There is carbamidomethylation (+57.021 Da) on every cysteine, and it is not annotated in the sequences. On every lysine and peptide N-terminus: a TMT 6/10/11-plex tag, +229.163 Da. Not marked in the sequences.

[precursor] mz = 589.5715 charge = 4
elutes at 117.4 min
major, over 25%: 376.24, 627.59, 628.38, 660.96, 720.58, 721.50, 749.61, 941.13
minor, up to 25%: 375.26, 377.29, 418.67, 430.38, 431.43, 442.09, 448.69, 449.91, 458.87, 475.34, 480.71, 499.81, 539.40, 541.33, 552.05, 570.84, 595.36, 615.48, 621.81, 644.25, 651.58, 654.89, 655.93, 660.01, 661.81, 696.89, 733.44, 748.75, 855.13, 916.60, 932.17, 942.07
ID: FSMPGFKGEGPDGDVK, very strong
Modifications: only the fixed ones
Bonds covered: 7 of 15
Protein's organism: Homo sapiens
Neutral mass: 2354.257 Da
Order not fixed by the main ion series: F1-M3, P4-K7, G8-E9, P11-D12, G13-D14
Identified fragments:
376.24  y1 +K
475.34  y2 +V
430.38  y6^2+
916.60  y7 +G
458.87  y7^2+
552.05  y9^2+ +GE
595.36  b3 +FSM
627.59  b7^2+
720.58  b9^2+ +GE
855.13  b12^2+ +GPD
941.13  b14^2+ +GD
932.17  b14-H2O^2+

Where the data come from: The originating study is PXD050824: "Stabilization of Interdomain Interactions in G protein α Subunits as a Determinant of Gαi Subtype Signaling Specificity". Origin (species): Homo sapiens. The peptides come from proteins digested with trypsin. Precursors were fragmented using CID; instrument: Orbitrap Fusion. Fragment m/z values are accurate only to about 0.5.